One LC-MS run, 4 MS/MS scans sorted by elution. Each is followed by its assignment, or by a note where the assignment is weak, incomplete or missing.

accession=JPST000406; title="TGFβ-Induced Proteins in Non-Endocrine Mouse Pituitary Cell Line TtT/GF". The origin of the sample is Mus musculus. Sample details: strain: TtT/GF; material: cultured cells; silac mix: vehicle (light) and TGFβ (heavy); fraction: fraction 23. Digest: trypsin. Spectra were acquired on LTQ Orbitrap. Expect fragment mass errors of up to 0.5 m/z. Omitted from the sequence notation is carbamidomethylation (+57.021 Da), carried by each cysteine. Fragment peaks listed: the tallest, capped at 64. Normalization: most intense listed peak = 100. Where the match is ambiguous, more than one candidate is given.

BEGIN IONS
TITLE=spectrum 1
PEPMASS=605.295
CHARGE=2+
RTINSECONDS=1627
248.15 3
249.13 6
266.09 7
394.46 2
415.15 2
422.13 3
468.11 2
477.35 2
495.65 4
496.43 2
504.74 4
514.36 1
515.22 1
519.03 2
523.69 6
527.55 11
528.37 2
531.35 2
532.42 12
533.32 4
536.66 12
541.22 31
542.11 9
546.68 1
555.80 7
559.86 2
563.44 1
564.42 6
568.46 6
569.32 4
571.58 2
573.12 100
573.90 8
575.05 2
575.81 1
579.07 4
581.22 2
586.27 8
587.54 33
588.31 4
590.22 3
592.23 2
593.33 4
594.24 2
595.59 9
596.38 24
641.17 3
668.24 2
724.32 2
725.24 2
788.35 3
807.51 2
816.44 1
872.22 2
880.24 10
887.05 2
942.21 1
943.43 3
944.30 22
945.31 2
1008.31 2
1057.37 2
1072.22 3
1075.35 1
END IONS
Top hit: unidentified
Measured neutral mass: 1208.575 Da

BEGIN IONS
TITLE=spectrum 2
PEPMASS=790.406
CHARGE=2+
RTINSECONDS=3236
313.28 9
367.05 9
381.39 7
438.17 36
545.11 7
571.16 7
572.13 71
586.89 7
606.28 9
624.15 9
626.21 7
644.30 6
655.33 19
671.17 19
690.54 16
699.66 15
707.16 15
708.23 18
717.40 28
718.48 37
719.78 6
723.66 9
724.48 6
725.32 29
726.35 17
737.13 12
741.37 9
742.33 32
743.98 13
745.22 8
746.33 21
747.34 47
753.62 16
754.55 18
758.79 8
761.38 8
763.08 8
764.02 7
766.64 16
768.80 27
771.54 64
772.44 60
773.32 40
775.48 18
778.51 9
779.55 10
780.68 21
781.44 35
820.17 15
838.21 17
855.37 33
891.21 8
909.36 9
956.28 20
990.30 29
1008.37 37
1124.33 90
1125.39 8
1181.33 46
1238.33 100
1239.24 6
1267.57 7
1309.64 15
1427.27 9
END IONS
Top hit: AGAAAGGPATLAVCVCK[Label:13C(6)]
Estimated confidence: 99%
Bond coverage: 10 of 16 | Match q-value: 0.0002 | Protein: Insulin-like growth factor-binding protein 7 (Igfbp7, Q61581) | Protein's organism: Mus musculus | Measured neutral mass: 1578.797 Da
Ion assignments:
y4 572.13
y5 671.17
y6 742.33
y7 855.37
y8 956.28
y10 1124.33
y11 1181.33
y12 1238.33
y13 1309.64
y13^2 655.33
b9 624.15
b10 725.32
b11 838.21
b12 909.36
b13 1008.37
b15 1267.57
y15-18^2 717.40
b7-18 438.17
b9-18 606.28
b10-18 707.16
b11-18 820.17
b12-18 891.21
b13-18 990.30
precursor-18^2 781.44
b10 M+1 726.35
y10 M+1 1125.39
y12 M+1 1239.24

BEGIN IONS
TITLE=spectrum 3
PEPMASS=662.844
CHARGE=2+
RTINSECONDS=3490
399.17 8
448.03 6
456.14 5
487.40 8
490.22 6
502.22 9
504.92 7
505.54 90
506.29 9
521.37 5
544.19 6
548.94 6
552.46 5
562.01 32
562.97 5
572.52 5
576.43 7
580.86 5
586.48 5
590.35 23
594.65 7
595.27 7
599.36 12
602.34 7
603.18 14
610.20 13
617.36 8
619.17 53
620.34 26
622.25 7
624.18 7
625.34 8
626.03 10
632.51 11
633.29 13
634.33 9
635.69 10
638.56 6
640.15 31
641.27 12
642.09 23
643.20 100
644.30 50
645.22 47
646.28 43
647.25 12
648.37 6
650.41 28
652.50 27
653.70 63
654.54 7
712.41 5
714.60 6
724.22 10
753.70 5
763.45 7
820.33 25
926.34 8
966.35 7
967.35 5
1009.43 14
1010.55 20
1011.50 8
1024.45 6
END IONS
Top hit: GGVSGFGVPPASMR[Label:13C(6)]
Estimated confidence: 55%
Measured neutral mass: 1323.673 Da
Ion assignments:
y3 399.17
y7 763.45
y8 820.33
y10 1024.45
b7 562.01
b11 926.34
b7-18 544.19
b8-18 643.20
a8 633.29
precursor-18^2 653.70
b7 M+1 562.97
b8-18 M+1 644.30

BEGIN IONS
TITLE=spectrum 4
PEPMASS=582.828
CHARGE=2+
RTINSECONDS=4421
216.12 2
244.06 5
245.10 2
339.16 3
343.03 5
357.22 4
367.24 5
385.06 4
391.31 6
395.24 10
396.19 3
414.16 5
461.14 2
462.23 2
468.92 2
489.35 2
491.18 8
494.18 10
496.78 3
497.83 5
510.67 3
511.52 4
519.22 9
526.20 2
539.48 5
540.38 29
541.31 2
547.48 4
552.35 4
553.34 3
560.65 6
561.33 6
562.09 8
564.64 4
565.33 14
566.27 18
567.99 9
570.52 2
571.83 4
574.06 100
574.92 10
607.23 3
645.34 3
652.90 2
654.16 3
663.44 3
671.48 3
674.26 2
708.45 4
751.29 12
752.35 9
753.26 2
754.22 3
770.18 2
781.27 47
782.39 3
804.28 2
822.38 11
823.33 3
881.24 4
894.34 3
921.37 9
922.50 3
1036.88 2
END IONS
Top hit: GWVNTLVGGQK[Label:13C(6)]
Estimated confidence: 99%
Bond coverage: 5 of 10 | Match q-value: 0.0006 | Protein: Insulin-degrading enzyme (Ide, Q9JHR7) | Protein's organism: Mus musculus | Measured neutral mass: 1163.641 Da
Ion assignments:
y4 395.24
y5 494.18
y6 607.23
y8 822.38
y9 921.37
y9^2 461.14
b2 244.06
b3 343.03
y8-18 804.28
b6-17 654.16
precursor-18^2 574.06
y4 M+1 396.19
y8 M+1 823.33
y9 M+1 922.50